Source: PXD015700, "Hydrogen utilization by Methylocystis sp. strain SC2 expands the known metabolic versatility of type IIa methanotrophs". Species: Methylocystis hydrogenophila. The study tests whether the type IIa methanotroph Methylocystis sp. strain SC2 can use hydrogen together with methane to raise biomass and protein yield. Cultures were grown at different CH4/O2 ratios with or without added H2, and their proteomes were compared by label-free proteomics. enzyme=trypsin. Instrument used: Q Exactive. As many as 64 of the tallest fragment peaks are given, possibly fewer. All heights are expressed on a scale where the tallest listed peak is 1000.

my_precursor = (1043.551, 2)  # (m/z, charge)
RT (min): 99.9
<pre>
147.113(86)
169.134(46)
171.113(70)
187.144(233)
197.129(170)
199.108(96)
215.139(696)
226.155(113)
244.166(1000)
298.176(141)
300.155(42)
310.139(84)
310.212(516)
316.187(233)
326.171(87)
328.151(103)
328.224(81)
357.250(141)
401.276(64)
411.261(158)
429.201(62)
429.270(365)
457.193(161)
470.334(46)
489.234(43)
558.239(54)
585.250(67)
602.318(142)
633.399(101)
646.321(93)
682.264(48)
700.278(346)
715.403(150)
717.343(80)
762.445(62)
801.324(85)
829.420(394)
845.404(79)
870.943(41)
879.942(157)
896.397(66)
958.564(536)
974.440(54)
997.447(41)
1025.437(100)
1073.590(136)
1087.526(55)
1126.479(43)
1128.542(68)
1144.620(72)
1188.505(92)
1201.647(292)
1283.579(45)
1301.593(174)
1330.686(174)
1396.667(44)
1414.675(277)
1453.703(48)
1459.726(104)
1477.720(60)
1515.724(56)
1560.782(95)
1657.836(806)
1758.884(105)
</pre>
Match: ITITPTEEGADPVEYLIPK
Chance of being right: 99%
Chemical formula: C95H152N20O32 | Theoretical neutral mass: 2085.0882 Da | Cleavages seen: 16 of 18 | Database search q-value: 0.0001 | From protein: DNA-directed RNA polymerase subunit beta' (rpoC, A0A3G8M113) | Location: 1169-1187
Marked peaks:
- 147.113: y1
- 244.166: y2
- 357.250: y3
- 470.334: y4
- 633.399: y5
- 762.445: y6
- 958.564: y8
- 1073.590: y9
- 1144.620: y10
- 1201.647: y11
- 1330.686: y12
- 1459.726: y13
- 1560.782: y14
- 1657.836: y15
- 829.420: y15++
- 1758.884: y16
- 879.942: y16++
- 215.139: b2
- 328.224: b3
- 429.270: b4
- 1128.542: b11
- 1453.703: b14
- 226.155: y2-H2O
- 870.943: y16-H2O++
- 197.129: b2-H2O
- 310.212: b3-H2O
- 411.261: b4-H2O
- 187.144: a2
- 401.276: a4
- 171.113: int(TP-CO)
- 199.108: int(TP)
- 298.176: int(TIT-H2O)
- 300.155: int(TPT)
- 310.139: int(PTE-H2O)
- 316.187: int(TIT)
- 326.171: int(PVE)
- 328.151: int(PTE)
- 429.201: int(TPTE)
- 457.193: int(PTEE)
- 489.234: int(PVEY)
- 585.250: int(PTEEGA)
- 602.318: int(PVEYL)
- 715.403: int(PVEYLI)